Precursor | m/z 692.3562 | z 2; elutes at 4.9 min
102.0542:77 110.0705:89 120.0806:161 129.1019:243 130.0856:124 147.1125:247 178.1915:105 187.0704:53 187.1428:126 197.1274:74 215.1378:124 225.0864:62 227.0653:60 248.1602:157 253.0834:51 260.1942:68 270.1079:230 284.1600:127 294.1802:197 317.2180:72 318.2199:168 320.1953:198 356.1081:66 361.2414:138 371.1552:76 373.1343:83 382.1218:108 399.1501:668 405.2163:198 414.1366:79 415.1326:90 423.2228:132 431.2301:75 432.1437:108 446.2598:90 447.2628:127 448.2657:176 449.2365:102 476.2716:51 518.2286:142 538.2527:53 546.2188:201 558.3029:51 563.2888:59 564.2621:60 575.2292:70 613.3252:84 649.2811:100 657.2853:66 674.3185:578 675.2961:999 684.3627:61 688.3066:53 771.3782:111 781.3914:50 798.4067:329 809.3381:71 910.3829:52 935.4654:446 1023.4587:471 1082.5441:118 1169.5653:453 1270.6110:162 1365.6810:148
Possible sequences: {"LTSFHNAHDLTK": "secure"}
Modified residues: none | Formula: C61H94N18O19 | Theoretical neutral mass: 1382.6943 Da | Mass error: +2.6 ppm | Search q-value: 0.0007 | Order not shown by the fragments: none
Ion assignments:
110.0705,imm H
120.0806,imm F
129.1019,y1-H2O
130.0856,y1-NH3
147.1125,y1
187.1428,a2
197.1274,b2-H2O
215.1378,b2
248.1602,y2
284.1600,b3-H2O
361.2414,y3
431.2301,b4-H2O
449.2365,b4
476.2716,y4
613.3252,y5
684.3627,y6
771.3782,b7
781.3914,y7-NH3
798.4067,y7
935.4654,y8
1023.4587,b9
1082.5441,y9
1169.5653,y10
1270.6110,y11

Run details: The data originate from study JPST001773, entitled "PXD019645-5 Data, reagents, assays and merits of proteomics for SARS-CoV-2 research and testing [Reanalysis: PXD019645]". The digestion used trypsin. Instrument for these spectra: Orbitrap Fusion Lumos.